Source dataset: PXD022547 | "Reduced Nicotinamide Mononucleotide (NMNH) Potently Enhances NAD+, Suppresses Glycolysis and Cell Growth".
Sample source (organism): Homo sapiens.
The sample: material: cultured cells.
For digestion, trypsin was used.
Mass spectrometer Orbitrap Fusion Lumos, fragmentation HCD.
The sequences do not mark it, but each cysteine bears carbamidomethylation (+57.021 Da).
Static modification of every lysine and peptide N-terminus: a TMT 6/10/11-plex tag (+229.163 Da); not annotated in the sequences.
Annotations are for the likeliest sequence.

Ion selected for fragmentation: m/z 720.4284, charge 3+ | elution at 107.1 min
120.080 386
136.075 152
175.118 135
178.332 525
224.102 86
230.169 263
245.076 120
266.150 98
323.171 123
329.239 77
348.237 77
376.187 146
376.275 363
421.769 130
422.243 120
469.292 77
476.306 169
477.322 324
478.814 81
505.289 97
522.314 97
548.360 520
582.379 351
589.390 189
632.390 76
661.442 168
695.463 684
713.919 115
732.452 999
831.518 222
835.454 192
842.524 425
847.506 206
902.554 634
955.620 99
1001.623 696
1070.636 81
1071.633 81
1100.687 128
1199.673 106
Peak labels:
Imm-F 120.080
cleaved tag 230.169
internal DE 245.076
internal FID 376.187
y1 376.275
b3 469.292
y2 477.322
y3 548.360
b4 582.379
y4 661.442
b5 695.463
b6 842.524
y6 847.506
b7 955.620
b8 1070.636
y8-H2O 1071.633
b9 1199.673
Peptide call: APAIIFIDEIDAIATK
Confidence in the match: very strong
Modifications: only the fixed ones | Molecular formula: C95[13C]8H169N19[15N]2O28 | Calculated monoisotopic mass: 2158.2655 Da | Mass error: -1.0 ppm | Intensity explained: 46% | Bond coverage: 12 of 15 | Taxon: Homo sapiens | Neutral mass: 2158.263 Da | Peptide ends: one end was not made by the enzyme | Residues whose order the peaks leave open: A1-A3, D11-A12